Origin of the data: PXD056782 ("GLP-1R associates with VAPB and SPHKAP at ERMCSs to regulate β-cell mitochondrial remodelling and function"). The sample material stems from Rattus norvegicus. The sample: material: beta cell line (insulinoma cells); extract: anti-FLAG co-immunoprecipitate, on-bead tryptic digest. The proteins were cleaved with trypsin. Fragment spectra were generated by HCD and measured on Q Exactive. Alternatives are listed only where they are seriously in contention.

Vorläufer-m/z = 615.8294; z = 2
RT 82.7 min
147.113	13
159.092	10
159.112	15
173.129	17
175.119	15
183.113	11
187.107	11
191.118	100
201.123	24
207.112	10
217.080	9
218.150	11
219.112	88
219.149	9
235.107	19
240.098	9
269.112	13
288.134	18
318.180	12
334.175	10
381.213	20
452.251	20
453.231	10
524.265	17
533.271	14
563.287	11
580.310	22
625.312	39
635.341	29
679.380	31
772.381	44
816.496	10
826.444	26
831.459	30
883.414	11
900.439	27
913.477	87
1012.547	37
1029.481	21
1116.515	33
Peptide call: AFVSFVQAYAK [very strong]
PTMs: none
Monoisotopic mass: 1229.6445 Da
Share of listed intensity explained: 59%
Bonds covered: 9 of 10
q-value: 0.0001
Precursor neutral mass: 1229.644 Da
Order not shown by the fragments: A1-F2
Peak labels:
147.113	13 [y1]
159.092	10 [unassigned]
159.112	15 [VS-28 internal]
173.129	17 [unassigned]
175.119	15 [unassigned]
183.113	11 [unassigned]
187.107	11 [VS internal]
191.118	100 [a2]
201.123	24 [y2-17]
207.112	10 [SF-28 internal]
217.080	9 [unassigned]
218.150	11 [y2]
219.112	88 [b2]
219.149	9 [unassigned]
235.107	19 [SF internal]
240.098	9 [unassigned]
269.112	13 [unassigned]
288.134	18 [unassigned]
318.180	12 [b3]
334.175	10 [FVS internal]
381.213	20 [y3]
452.251	20 [y4]
453.231	10 [unassigned]
524.265	17 [unassigned]
533.271	14 [unassigned]
563.287	11 [y5-17]
580.310	22 [y5]
625.312	39 [unassigned]
635.341	29 [unassigned]
679.380	31 [y6]
772.381	44 [unassigned]
816.496	10 [unassigned]
826.444	26 [y7]
831.459	30 [unassigned]
883.414	11 [unassigned]
900.439	27 [unassigned]
913.477	87 [y8]
1012.547	37 [y9]
1029.481	21 [unassigned]
1116.515	33 [unassigned]